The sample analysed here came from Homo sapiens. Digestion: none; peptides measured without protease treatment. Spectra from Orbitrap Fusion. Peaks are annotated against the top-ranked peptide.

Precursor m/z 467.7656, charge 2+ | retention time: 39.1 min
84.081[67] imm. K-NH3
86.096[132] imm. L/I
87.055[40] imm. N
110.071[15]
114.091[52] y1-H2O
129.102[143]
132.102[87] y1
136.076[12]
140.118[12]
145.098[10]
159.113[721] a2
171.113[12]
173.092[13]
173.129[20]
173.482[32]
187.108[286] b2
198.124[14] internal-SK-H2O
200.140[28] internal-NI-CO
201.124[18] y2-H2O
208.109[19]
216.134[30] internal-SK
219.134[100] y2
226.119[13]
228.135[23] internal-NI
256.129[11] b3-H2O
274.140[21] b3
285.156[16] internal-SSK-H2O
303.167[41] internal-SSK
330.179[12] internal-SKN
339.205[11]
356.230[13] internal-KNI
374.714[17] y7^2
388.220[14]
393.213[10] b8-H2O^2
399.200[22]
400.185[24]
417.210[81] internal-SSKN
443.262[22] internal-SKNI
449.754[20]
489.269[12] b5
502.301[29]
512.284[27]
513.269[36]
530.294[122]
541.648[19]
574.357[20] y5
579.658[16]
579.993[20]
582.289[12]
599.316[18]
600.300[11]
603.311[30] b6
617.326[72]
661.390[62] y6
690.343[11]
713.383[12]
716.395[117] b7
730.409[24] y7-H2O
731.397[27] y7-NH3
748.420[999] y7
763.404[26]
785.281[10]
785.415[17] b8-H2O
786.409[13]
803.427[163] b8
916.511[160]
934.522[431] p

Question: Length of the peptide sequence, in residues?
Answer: Length: 9 residues.

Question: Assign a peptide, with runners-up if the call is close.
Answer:
  SVSSKNISL - secure, 99%